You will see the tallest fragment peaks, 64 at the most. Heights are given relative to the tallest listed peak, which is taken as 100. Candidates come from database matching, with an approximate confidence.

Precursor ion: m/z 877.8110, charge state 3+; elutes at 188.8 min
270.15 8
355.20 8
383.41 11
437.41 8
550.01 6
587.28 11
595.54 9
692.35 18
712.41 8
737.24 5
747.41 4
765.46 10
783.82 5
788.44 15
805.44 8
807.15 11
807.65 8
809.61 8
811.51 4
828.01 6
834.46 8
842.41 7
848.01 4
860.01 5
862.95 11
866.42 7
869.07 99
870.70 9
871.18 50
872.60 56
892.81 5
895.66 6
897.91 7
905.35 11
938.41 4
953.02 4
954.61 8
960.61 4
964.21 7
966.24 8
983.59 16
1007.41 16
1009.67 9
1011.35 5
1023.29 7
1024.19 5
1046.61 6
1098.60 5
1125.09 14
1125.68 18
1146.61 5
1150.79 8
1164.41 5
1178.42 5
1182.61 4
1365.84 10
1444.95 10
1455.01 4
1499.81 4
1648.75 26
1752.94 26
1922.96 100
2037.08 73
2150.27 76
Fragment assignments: y5 at 587.28, y16++ at 869.07, y17 at 1922.96, y18 at 2037.08, y19 at 2150.27, y20++ at 1125.09, y21+++ at 788.44, y22+++ at 807.15, b3 at 270.15, b4 at 383.41, b6 at 595.54, b8 at 895.66, b19++ at 1023.29, y16-H2O++ at 860.01, y17-H2O++ at 953.02, b7-NH3 at 692.35, a9 at 954.61, a11 at 1150.79
Top candidate: VIGLVLNWSPVEMAGLHIDPLAMR
Confidence: fairly confident
Alternative assignments: none in contention
Mods: none; Formula: C120H195N31O31S2; Calculated mass: 2630.4077 Da; Precursor error: +1.3 ppm; Bond coverage: 8 of 23; From protein: Thiamine thiazole synthase (thiG, A0A975GSP4); Residues: 137-160; Precursor neutral mass: 2630.411 Da; Stretches of unproven order: V1-I2, S9-D19, P20-R24

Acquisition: The sample was taken from Desulfonema magnum str. Montpellier. Recorded for this sample: material: cells; medium: succinate; extract: whole-cell lysate, in-solution tryptic digest (shotgun). The sample was digested using trypsin. The mass spectrometer used for acquisition was Bruker Daltonics amaZon series. Fragment tolerance: 0.5 m/z.